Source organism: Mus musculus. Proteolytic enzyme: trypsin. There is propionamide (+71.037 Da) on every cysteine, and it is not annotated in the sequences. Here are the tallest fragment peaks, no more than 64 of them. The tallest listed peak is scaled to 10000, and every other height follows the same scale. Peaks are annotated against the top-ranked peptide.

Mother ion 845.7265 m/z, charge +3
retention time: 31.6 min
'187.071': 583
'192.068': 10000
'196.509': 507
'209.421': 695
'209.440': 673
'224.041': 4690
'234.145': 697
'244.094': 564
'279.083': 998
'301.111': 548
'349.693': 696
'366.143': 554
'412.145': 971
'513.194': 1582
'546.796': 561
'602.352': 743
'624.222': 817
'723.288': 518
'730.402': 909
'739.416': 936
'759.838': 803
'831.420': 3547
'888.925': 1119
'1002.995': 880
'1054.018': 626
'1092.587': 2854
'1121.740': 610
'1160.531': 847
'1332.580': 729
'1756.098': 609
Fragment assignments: b2+ 187.071, int. AGD 244.094, int. GAGD 301.111, b5-H2O+ 412.145, b6-H2O+ 513.194, y9++ 546.796, y5+ 602.352, y6+ 739.416, y14++ 831.420, y15++ 888.925, y17++ 1002.995, y9+ 1092.587
Best match: EGAGDTEVDPSEQQPQQHNLSLR
Estimated probability: 90%
Elemental formula: C103H163N33O42
Theoretical neutral mass: 2534.1633 Da
Precursor error: -2.2 ppm
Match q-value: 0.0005
Taxon: Mus musculus